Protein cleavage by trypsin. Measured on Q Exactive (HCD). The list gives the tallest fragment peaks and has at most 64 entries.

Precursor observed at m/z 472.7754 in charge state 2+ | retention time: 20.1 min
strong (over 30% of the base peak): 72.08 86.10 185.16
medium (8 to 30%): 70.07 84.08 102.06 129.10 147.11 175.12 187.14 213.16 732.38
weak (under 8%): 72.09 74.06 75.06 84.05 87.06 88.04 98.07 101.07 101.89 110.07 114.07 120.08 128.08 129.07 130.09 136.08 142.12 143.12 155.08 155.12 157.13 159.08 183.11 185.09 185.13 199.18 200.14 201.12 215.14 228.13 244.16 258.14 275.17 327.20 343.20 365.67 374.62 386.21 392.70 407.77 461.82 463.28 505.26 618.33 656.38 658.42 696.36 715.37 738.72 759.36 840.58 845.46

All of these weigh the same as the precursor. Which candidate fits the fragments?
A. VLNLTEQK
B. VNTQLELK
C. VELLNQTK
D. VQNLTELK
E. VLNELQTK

Answer: A (VLNLTEQK).

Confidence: firm
What each peak is:
72.08,V immonium
74.06,T immonium
84.05,E-H2O immonium
84.08,K-NH3 immonium
86.10,L/I immonium
87.06,N immonium
101.07,Q immonium
102.06,E immonium
129.10,y1-H2O
130.09,y1-NH3
147.11,y1
185.16,a2
187.14,LT-CO internal
200.14,LN-CO internal
213.16,b2
215.14,LT internal
228.13,LN internal
258.14,y2-NH3
275.17,y2
327.20,b3
386.21,y3-H2O
505.26,y4
618.33,y5
715.37,y6-NH3
732.38,y6
845.46,y7